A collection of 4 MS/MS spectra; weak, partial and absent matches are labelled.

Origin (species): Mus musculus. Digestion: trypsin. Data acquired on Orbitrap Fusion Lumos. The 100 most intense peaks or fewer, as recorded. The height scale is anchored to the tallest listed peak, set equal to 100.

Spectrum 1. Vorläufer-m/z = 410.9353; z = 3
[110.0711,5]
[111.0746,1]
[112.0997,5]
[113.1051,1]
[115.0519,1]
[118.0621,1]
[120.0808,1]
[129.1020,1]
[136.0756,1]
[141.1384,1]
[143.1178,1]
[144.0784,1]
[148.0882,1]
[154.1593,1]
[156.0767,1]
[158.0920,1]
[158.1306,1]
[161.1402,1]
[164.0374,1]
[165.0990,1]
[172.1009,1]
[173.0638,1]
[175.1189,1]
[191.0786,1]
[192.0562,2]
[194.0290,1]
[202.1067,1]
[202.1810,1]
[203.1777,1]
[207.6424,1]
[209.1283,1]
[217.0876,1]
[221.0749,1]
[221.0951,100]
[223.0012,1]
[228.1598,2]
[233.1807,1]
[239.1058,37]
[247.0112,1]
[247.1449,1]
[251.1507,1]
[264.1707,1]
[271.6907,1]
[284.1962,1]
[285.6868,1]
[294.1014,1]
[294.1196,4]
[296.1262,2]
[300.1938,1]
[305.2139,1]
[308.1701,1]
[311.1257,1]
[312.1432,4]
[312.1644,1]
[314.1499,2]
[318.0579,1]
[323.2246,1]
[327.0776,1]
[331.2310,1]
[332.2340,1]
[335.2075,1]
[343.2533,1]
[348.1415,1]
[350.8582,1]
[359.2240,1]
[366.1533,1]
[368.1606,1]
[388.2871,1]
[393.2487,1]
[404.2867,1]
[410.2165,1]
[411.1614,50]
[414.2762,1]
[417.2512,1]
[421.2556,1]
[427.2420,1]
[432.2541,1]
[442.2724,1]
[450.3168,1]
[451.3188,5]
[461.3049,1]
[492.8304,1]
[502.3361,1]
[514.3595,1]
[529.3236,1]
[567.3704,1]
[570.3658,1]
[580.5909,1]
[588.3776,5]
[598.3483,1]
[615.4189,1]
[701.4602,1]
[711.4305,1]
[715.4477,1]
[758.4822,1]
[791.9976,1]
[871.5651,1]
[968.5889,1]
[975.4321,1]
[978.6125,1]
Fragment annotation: none made
Assignment: no peptide assigned

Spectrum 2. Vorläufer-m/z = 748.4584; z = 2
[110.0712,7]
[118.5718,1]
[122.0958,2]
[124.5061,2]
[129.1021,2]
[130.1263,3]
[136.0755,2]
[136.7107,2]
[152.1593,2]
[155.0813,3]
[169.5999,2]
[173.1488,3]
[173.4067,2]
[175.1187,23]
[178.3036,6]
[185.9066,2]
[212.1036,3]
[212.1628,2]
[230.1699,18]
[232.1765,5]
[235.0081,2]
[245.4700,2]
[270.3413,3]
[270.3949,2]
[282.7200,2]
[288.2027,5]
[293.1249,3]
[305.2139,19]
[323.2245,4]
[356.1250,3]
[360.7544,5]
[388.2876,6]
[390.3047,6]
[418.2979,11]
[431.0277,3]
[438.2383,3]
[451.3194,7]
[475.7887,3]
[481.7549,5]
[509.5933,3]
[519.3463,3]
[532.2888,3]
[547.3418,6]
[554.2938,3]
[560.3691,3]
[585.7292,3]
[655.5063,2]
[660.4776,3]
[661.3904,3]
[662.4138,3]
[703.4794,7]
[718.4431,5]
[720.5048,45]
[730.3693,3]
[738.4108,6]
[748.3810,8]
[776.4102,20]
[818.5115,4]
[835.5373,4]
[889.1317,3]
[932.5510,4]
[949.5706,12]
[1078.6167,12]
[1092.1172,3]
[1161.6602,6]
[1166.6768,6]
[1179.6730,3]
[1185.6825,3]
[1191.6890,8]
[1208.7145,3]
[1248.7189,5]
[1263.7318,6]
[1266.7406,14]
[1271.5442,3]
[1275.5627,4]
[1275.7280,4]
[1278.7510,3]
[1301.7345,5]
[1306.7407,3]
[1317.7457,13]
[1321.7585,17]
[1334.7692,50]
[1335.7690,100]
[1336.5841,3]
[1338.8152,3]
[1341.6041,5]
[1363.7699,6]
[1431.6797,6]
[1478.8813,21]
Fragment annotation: 175.1187 y1, 288.2027 y2, 720.5048 y3, 835.5373 y4, 949.5706 y5, 1078.6167 y6, 418.2979 b1, 547.3418 b2, 776.4102 b4, 1208.7145 b5, 703.4794 y3-17, 818.5115 y4-17, 932.5510 y5-17, 1191.6890 b5-17, 390.3047 a1, 519.3463 a2, 305.2139 intact tag
Assignment: [TMTpro]-LENDK[TMTpro]IR (confidence 0.45)

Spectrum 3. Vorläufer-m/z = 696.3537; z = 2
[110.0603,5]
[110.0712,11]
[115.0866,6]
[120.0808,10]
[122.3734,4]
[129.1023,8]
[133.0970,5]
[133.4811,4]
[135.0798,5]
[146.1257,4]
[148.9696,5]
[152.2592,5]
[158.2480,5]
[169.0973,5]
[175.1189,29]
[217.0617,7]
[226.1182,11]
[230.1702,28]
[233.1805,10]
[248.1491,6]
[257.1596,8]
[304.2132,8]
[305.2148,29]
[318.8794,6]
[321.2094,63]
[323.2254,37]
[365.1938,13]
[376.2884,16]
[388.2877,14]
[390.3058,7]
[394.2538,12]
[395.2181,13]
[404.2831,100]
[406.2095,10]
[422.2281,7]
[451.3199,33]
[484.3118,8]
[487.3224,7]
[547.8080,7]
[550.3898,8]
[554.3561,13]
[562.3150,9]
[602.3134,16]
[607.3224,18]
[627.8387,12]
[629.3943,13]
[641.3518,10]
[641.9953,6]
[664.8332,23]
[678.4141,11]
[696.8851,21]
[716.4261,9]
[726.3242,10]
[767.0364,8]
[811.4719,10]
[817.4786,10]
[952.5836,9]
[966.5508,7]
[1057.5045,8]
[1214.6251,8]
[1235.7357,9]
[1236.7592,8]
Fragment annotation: none made
Assignment: no reliable match

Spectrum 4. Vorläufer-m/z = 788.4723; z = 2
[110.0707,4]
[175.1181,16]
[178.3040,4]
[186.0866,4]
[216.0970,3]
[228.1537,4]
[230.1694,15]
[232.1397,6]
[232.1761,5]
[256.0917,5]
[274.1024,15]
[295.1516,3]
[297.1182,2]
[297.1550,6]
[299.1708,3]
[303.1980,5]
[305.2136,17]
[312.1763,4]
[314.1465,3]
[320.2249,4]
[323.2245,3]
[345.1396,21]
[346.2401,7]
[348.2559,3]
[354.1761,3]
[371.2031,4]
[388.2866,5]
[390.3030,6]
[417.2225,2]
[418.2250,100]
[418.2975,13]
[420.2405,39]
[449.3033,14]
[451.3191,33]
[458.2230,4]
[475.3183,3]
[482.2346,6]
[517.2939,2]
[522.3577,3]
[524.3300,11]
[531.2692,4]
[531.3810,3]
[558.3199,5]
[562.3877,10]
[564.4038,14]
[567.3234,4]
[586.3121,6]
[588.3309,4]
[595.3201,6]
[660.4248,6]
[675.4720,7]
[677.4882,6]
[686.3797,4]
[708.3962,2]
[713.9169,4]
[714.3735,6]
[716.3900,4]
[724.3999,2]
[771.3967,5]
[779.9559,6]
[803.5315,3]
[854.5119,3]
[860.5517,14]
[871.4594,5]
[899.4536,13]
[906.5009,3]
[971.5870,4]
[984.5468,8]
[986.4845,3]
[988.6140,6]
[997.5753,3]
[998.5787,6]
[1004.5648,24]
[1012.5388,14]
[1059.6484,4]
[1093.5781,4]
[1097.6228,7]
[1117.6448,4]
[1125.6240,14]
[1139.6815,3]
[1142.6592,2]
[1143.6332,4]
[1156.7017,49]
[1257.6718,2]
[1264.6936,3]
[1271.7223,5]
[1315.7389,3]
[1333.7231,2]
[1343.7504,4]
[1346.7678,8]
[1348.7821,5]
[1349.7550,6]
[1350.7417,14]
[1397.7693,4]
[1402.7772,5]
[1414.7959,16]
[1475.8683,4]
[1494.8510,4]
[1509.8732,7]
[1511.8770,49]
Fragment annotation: none made
Assignment: no reliable match